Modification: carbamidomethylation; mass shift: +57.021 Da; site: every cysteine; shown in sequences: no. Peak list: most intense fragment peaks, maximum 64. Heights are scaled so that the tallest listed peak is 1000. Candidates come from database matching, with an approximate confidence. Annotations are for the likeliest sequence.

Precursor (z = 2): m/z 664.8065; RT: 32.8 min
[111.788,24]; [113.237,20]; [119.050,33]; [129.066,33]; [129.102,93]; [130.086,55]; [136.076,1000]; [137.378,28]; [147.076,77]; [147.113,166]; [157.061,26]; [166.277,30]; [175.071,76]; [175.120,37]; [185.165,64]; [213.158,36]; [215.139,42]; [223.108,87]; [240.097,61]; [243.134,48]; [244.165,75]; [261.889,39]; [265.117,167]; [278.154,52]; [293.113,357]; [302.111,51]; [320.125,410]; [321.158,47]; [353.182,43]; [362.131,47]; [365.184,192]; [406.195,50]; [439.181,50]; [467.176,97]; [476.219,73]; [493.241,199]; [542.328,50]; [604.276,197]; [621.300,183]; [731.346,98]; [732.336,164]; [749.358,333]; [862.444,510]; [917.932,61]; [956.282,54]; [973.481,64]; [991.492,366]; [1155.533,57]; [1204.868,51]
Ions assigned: y1 = 147.113; y2 = 278.154; y3 = 365.184; y4 = 493.241; y5 = 621.300; y6 = 749.358; y7 = 862.444; y8 = 991.492; b2 = 175.071; b4 = 467.176; y1-H2O = 129.102; y1-NH3 = 130.086; y4-NH3 = 476.219; y5-NH3 = 604.276; y6-H2O = 731.346; y6-NH3 = 732.336; y8-H2O = 973.481; b2-H2O = 157.061; b3-H2O = 320.125; a2 = 147.076; a4 = 439.181; internal EL-CO = 215.139; internal EL = 243.134; internal YE-CO = 265.117; internal YE = 293.113; internal YEL = 406.195; Imm-Y = 136.076
Match: SSYELQQQSMK
Probability correct: 90%
Modified residues: none; Theoretical neutral mass: 1327.6078 Da; Protein: Muscarinic acetylcholine receptor M3 (CHRM3, P20309); Position in protein: 291-301; Observed mass: 1327.598 Da

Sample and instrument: This one is from Homo sapiens. Fragmentation was carried out by HCD.